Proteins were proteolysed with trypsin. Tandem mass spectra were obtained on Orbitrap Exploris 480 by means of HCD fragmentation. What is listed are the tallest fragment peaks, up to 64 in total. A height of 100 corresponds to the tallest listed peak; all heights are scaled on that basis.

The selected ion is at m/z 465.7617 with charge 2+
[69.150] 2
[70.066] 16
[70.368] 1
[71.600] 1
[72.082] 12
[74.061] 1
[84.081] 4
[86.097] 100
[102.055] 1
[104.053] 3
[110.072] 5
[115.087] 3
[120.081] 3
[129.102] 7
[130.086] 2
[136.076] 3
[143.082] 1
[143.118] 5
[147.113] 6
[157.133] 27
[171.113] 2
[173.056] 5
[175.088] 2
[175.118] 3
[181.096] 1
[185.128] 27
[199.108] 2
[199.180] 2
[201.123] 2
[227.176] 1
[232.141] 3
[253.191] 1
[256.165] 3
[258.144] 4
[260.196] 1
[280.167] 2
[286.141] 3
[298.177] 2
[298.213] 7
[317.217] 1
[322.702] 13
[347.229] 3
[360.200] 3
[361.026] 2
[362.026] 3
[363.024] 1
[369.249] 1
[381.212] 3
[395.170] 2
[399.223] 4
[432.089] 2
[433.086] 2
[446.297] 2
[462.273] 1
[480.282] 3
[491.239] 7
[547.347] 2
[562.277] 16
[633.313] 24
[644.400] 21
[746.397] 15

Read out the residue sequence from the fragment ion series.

With m/z 465.7617 and charge 2+, the precursor has a neutral mass of 929.509 Da.

y series read C-terminus first; origin at water plus a proton (19.018):
y1 175.118: +156.100 = R
y2 232.141: +57.023 = G
y3 360.200: +128.059 = Q
y4 491.239: +131.039 = M
y5 562.277: +71.038 = A
y6 633.313: +71.036 = A
y7 746.397: +113.084 = L/I
From the last y ion up to MH+: 184.12 = a mass that would fit A + L/I

b ions in order from the N-terminus, measured from a proton (1.007):
b2 185.128: +184.121 = a mass that would fit A + L/I
b3 298.213: +113.085 = L/I
b4 369.249: +71.036 = A

What the steps support is [184.121]LAAMQGR; they leave the rest open. Read L as L or I.

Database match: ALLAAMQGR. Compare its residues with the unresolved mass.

AL accounts for the 184.121 gap (calc. 184.121).
Whole peptide: calculated 929.512 Da, measured 929.509.

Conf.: 99%
Ion assignments:
m/z 86.097: immonium L/I
m/z 185.128: b2
m/z 157.133: a2
m/z 633.313: y6
m/z 562.277: y5
m/z 746.397: y7
m/z 298.213: b3
m/z 491.239: y4
m/z 175.118: y1
m/z 360.200: y3
m/z 104.053: immonium M
m/z 115.087: internal AA-CO
m/z 256.165: internal LAA
m/z 232.141: y2
m/z 199.180: internal LL-CO
m/z 369.249: b4
m/z 227.176: internal LL
m/z 143.082: internal AA